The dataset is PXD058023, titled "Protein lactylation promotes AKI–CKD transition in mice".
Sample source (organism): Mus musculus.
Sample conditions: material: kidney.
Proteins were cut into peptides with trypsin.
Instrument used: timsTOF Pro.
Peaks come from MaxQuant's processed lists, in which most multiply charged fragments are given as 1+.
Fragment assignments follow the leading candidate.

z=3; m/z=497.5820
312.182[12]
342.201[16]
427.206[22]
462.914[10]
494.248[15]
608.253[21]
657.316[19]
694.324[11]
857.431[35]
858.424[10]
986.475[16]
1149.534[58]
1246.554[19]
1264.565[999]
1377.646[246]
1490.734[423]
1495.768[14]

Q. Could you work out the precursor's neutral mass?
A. M = (m/z − 1.00728) × 3 = 1489.724 Da.

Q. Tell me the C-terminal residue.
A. R, arginine.

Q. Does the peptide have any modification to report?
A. Yes. Mods: lactylation on K6.

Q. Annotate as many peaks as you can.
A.
  427.206 y3 +DHR
  657.316 y5 +MV
  857.431 y6 +K[Lactyl]
  986.475 y7 +E
  1149.534 y8 +Y
  1264.565 y9 +D
  1377.646 y10 +I
  342.201 b3 +LID
  1246.554 y9-H2O
  1490.734 prec
  608.253 internal-DYEK[Lactyl]

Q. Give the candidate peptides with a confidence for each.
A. LIDYEK[Lactyl]MVDHR
Estimated confidence: 90%

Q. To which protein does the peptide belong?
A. Alpha-aminoadipic semialdehyde synthase, mitochondrial (Aass, Q99K67), residues 133 to 143.

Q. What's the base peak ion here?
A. The peak at m/z 1264.565 is y9: the last 9 residues (DYEKMVDHR), charge 1+.

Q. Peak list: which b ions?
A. b3.